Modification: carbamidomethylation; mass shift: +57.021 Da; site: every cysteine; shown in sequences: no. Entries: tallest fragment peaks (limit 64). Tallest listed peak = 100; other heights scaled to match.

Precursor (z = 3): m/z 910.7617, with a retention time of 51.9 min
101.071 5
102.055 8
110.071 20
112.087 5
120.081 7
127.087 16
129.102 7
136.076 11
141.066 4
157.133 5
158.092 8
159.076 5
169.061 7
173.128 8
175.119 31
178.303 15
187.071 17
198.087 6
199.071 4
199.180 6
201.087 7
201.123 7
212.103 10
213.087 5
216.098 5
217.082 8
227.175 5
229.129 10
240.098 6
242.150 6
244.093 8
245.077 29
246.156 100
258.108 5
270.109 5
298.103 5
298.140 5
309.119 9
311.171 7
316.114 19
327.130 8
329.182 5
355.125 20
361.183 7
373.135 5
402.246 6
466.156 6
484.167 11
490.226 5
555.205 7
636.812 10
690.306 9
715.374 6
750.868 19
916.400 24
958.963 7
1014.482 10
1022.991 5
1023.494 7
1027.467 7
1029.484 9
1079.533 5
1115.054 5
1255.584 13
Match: EGADEAIQSITDVESRLPEAEEDAR (very high)
Monoisotopic mass: 2729.2628 Da; Mass error: +0.2 ppm; Share of listed intensity explained: 76%; Bonds covered: 17 of 24; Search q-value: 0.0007; Source protein: Laminin subunit alpha (O3P69_010835, A0AAW0TGI6); Protein positions: 2591-2615; Taxon: Scylla paramamosain; Order not shown by the fragments: E1-G2, S9-I10, T11-D12, V13-E14, S15-R16, P18-E19, A20-E21
Matched peaks:
101.071 5 imm(Q)
102.055 8 a1
110.071 20 unknown
112.087 5 imm(R-NH3)
120.081 7 unknown
127.087 16 unknown
129.102 7 unknown
136.076 11 unknown
141.066 4 unknown
157.133 5 unknown
158.092 8 y1-NH3
159.076 5 a2
169.061 7 b2-H2O
173.128 8 int. SI-CO
175.119 31 y1
178.303 15 unknown
187.071 17 b2
198.087 6 int. QS-H2O
199.071 4 int. TD-H2O
199.180 6 unknown
201.087 7 int. EA
201.123 7 int. SI
212.103 10 unknown
213.087 5 unknown
216.098 5 int. QS
217.082 8 int. TD
227.175 5 unknown
229.129 10 y2-NH3
240.098 6 b3-H2O
242.150 6 int. IQ
244.093 8 int. GAD
245.077 29 int. DE
246.156 100 y2
258.108 5 b3
270.109 5 unknown
298.103 5 int. ADE-H2O
298.140 5 int. PEA
309.119 9 unknown
311.171 7 int. IQS-H2O
316.114 19 int. ADE
327.130 8 unknown
329.182 5 int. IQS
355.125 20 b4-H2O
361.183 7 y3
373.135 5 b4
402.246 6 unknown
466.156 6 unknown
484.167 11 b5-H2O
490.226 5 y4
555.205 7 b6-H2O
636.812 10 y11++
690.306 9 y6
715.374 6 unknown
750.868 19 y13++
916.400 24 y8
958.963 7 y17++
1014.482 10 b10
1022.991 5 y18++
1023.494 7 y18++ M+1
1027.467 7 unknown
1029.484 9 y9
1079.533 5 y19++
1115.054 5 y20++
1255.584 13 y11-NH3

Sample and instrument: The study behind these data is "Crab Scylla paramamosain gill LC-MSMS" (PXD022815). Biological source: Scylla paramamosain. Peptides were generated by digestion with trypsin. Peptides were fragmented with HCD and the spectra were recorded on Orbitrap Fusion Lumos.